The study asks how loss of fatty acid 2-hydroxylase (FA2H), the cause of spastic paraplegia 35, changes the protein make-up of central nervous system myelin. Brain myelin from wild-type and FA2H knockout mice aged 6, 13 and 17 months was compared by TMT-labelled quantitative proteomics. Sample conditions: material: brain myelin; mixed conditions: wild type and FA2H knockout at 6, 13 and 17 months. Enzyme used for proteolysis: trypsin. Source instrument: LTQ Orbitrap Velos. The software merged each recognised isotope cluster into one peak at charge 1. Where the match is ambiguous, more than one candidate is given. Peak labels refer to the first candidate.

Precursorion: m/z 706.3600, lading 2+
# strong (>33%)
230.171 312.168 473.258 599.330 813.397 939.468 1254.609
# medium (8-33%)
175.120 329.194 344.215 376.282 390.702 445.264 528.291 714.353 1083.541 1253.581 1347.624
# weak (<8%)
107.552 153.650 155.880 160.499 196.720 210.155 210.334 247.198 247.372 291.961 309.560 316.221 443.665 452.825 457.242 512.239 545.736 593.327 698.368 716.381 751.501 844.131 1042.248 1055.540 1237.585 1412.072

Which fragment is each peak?
175.12 -> y1, 329.19 -> y3, 528.29 -> y6, 599.33 -> y7, 714.35 -> y8, 939.47 -> y10, 344.22 -> b1, 473.26 -> b2, 698.37 -> b4, 813.40 -> b5, 1083.54 -> b9, 312.17 -> y3-17, 316.22 -> a1, 445.26 -> a2, 1055.54 -> a9, 230.17 -> intact tag

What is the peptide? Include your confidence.
  (+229.16)-NEPQN(+0.98)AAGAPGR - 0.99

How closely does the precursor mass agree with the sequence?
Calc. m/z 706.3600, error 0.0 ppm.

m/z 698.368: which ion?
m/z 698.368 is b4: the first 4 residues (NEPQ), charge 1+.

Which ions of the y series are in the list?
y1, y3, y6, y7, y8 and y10.